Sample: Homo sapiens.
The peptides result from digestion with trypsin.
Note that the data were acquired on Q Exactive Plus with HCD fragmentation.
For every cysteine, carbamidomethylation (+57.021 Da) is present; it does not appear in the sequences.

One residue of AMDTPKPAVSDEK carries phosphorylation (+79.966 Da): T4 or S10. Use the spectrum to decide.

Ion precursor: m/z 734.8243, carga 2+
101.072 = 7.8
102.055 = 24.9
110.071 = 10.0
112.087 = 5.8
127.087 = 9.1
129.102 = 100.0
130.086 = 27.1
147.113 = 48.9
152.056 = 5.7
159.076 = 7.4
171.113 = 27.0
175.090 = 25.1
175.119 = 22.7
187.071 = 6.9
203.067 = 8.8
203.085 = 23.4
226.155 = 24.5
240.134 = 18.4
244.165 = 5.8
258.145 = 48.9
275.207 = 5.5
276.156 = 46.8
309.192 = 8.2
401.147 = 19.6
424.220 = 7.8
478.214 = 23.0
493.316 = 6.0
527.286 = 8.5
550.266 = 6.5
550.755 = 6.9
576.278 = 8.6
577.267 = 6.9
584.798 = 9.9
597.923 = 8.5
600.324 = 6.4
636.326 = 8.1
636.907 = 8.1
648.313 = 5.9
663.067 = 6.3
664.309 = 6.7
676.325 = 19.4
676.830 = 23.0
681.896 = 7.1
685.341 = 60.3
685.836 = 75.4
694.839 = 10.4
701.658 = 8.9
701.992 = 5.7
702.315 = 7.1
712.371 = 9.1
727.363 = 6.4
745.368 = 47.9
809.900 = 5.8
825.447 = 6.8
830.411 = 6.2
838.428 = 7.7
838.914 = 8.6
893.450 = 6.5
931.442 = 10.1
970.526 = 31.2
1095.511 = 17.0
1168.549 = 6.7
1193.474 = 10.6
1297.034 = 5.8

The modification lies on T4, hence AMDT(+79.97)PKPAVSDEK. Ion(s) y_4 at 478.214, y_7 at 745.368 and y_9 at 970.526: match for T4, no match for S10.

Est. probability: 0.99
Peak assignments:
- 129.102: y_1-H2O
- 685.836: parent-H3PO4^2+
- 147.113: y_1
- 258.145: y_2-H2O
- 745.368: y_7
- 276.156: y_2
- 970.526: y_9
- 130.086: y_1-NH3
- 171.113: internal AV
- 175.090: a_2
- 102.055: imm(E)
- 226.155: internal PK
- 203.085: b_2
- 478.214: y_4
- 401.147: b_4-H3PO4
- 1095.511: b_11-H3PO4
- 1193.474: b_11
- 584.798: y_11-H3PO4^2+
- 203.067: internal SD
- 576.278: y_10^2+
- 527.286: y_10-H3PO4^2+
- 893.450: b_9-H3PO4
- 727.363: y_7-H2O
- 493.316: internal PKPAV
- 648.313: y_6